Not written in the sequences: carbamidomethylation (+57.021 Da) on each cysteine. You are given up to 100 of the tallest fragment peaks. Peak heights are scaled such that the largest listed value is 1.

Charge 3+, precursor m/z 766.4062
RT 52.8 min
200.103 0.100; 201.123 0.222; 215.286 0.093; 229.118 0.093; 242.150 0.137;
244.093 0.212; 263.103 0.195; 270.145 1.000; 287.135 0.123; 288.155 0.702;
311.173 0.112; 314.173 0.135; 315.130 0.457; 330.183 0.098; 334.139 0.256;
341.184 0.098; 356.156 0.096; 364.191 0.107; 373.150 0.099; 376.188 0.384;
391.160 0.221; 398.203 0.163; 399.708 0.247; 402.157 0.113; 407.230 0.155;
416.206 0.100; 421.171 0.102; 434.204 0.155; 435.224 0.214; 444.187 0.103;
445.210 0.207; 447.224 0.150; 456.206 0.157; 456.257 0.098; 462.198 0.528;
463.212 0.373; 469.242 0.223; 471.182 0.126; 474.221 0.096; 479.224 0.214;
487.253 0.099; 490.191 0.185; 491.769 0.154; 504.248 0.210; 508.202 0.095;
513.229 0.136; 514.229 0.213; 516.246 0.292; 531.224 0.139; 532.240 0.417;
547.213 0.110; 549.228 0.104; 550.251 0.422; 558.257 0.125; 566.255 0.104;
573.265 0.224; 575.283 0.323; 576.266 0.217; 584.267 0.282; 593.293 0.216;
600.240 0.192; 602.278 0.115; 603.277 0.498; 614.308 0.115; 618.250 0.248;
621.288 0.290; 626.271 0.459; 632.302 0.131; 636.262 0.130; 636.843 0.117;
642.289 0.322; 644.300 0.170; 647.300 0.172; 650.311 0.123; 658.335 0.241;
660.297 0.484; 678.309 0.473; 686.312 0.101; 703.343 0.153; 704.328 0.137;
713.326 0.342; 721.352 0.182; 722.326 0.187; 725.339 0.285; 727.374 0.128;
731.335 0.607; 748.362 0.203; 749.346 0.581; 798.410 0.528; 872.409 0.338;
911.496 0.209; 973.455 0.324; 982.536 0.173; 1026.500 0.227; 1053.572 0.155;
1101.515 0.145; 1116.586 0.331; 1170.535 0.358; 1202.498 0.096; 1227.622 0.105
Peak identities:
  364.19 b7^2+
  399.71 b8^2+
  456.26 b4
  491.77 b10^2+
  614.31 y12-NH3^2+
  727.37 b7
  798.41 b8
  911.50 b9
  982.54 b10
  1053.57 b11
  1116.59 y11
  1227.62 y12-NH3
Sequence: RVEAAEAALAAQGGGGLEKELEK, highly likely
Protein: Uncharacterized protein (Esi_0013_0076, D8LE85)
Protein positions: 277-299
Protein's organism: Ectocarpus siliculosus
Observed mass: 2296.197 Da

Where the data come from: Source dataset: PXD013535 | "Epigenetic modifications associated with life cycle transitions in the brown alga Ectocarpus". Taxon: Ectocarpus siliculosus. Conditions of this sample: strain: Ec32; material: histones from isolated nuclei; extract: acid-extracted histones, SDS-PAGE gel band, protease digest. The proteins underwent trypsin digestion. Fragmentation by HCD; spectra measured on Q Exactive HF-X.